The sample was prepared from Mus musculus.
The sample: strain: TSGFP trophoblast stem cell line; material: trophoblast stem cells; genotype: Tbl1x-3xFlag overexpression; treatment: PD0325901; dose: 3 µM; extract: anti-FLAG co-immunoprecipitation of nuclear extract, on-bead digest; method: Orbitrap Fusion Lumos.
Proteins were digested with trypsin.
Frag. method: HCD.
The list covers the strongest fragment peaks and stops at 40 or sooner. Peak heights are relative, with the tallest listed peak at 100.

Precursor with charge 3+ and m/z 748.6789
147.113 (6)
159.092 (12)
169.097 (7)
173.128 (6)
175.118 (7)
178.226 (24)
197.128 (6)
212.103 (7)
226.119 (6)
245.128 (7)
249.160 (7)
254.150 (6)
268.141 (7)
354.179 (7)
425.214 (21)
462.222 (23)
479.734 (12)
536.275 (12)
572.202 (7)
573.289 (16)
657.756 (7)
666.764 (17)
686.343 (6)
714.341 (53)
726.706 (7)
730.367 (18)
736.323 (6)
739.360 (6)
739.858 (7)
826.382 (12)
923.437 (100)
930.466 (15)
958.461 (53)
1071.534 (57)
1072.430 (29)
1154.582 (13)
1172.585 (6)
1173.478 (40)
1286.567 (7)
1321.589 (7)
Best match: ERELGEPFLTC[Methylthio]PNFNEFR (confidence 0.90)
Mods: methylthio (MMTS) blocking on C11; Monoisotopic mass: 2243.0140 Da; Precursor error: +0.4 ppm; Bond coverage: 8 of 17; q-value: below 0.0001; From protein: Paternally-expressed gene 3 protein (Peg3, Q3URU2); Protein's organism: Mus musculus; Measured neutral mass: 2243.015 Da; Residues whose order the peaks leave open: E1-E6, P7-F8, N13-N15, E16-F17
Explained peaks:
175.118 → y1
212.103 → int PN
226.119 → y3 2+
245.128 → int PF
268.141 → b2-H2O
462.222 → y7 2+
479.734 → b8 2+
536.275 → b9 2+
686.343 → a6
714.341 → b6
826.382 → y6
923.437 → y7
930.466 → a8
958.461 → b8
1071.534 → b9
1072.430 → y8
1154.582 → b10-H2O
1172.585 → b10
1173.478 → y9
1286.567 → y10
1321.589 → b11